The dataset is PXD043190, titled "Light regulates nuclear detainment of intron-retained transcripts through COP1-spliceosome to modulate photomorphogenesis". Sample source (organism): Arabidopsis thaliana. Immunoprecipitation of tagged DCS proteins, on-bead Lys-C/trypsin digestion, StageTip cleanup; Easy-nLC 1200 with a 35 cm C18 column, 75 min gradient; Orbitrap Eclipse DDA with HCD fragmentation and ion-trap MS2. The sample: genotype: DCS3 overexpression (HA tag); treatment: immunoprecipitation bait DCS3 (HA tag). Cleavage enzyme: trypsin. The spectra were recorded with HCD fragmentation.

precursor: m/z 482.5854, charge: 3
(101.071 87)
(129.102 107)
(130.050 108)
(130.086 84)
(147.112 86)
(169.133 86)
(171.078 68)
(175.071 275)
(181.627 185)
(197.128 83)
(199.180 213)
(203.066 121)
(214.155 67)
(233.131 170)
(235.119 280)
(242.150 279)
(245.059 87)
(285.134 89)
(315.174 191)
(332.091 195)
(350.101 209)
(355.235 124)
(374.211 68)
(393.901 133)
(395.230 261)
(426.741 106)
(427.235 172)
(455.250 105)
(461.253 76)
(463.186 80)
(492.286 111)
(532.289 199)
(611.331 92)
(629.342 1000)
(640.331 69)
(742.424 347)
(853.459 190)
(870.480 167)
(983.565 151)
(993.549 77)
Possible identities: {"DSM[Oxidation]LLQLPHFTK": "99%"}
Precursor mass error: -2.8 ppm; Intensity explained: 80%; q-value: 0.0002; Residues the ladder does not order: D1-S2, F10-T11
Ions assigned: 147.112 y1, 395.230 y3, 532.289 y4, 629.342 y5, 315.174 y5²⁺, 742.424 y6, 870.480 y7, 983.565 y8, 492.286 y8²⁺, 203.066 b2, 350.101 b3, 463.186 b4, 129.102 y1-H2O, 130.086 y1-NH3, 611.331 y5-H2O, 853.459 y7-NH3, 426.741 y7-H2O²⁺, 427.235 y7-NH3²⁺, 332.091 b3-H2O, 640.331 b6-CH4SO, 175.071 a2, 461.253 precursor-CH4SO³⁺, 214.155 int. LQ-CO, 235.119 int. PH, 242.150 int. LQ, 285.134 int. HF, 355.235 int. LLQ, 374.211 int. M[Oxidation]LL, 101.071 imm Q